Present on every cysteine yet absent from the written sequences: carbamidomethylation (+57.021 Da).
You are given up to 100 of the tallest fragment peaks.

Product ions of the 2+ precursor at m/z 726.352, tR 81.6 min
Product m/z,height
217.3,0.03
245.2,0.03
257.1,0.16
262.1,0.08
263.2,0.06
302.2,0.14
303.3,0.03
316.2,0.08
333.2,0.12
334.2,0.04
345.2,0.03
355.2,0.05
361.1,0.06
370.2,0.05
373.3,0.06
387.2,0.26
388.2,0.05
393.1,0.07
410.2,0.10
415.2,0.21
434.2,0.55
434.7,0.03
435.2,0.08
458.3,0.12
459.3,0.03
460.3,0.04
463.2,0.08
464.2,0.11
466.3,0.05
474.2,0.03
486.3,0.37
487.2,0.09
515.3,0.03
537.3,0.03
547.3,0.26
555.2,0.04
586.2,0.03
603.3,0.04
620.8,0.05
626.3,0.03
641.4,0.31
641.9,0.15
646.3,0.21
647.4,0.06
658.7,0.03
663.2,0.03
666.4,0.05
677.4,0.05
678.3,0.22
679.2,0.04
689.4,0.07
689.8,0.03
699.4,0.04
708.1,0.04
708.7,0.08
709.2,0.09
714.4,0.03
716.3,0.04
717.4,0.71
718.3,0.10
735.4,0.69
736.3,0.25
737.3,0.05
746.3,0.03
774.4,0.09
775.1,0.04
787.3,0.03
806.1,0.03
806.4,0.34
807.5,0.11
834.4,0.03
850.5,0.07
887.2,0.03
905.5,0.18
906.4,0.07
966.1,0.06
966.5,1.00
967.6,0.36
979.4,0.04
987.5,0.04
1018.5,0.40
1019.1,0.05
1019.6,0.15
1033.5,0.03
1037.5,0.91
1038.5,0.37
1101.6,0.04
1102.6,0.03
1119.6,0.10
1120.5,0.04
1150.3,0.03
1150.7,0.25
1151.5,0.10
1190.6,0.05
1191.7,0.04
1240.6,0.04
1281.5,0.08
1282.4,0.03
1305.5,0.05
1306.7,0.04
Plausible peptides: {"VAMLACAGMITADK": 0.99}
Modified residues: only the fixed ones; Monoisotopic mass: 1450.6982 Da; Matched intensity: 71%; Bonds covered: 12 of 13; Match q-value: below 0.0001; Precursor neutral mass: 1450.689 Da
Identified fragments:
- 966.5: y9+
- 1037.5: y10+
- 735.4: y7+
- 434.2: y4+
- 1018.5: b10+
- 1038.5: y10+ isotope
- 486.3: b5+
- 967.6: y9+ isotope
- 806.4: y8+
- 641.4: y12++
- 387.2: a4+
- 547.3: y5+
- 1150.7: y11+
- 736.3: y7+ isotope
- 678.3: y6+
- 646.3: b6+
- 415.2: b4+
- 905.5: b9+
- 302.2: b3+
- 333.2: y3+
- 458.3: a5+
- 807.5: y8+ isotope
- 1119.6: b11+
- 1151.5: y11+ isotope
- 774.4: b8+
- 487.2: b5+ isotope
- 1281.5: y12+
- 316.2: y3-NH3+
- 262.1: y2+
- 689.4: a7+
- 906.4: b9+ isotope
- 647.4: b6+ isotope
- 1305.5: b13+
- 1190.6: b12+
- 679.2: y6+ isotope
- 1306.7: b13+ isotope
- 699.4: b7-H2O+
- 1191.7: b12+ isotope
- 1101.6: b11-H2O+
- 1120.5: b11+ isotope
- 1102.6: b11-H2O+ isotope
- 245.2: y2-NH3+
- 1282.4: y12+ isotope

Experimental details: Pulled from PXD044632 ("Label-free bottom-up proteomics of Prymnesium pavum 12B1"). The sample originates from Prymnesium parvum. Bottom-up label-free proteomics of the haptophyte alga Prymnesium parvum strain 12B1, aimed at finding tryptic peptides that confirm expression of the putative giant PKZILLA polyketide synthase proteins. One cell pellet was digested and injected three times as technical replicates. The sample: strain: 12B1; material: lyophilized cell pellet; extract: tryptic peptides (urea/SDS lysate). Digestion was done with trypsin. Instrument = Orbitrap Fusion; fragmentation = CID. Expect fragment mass errors of up to 0.5 m/z.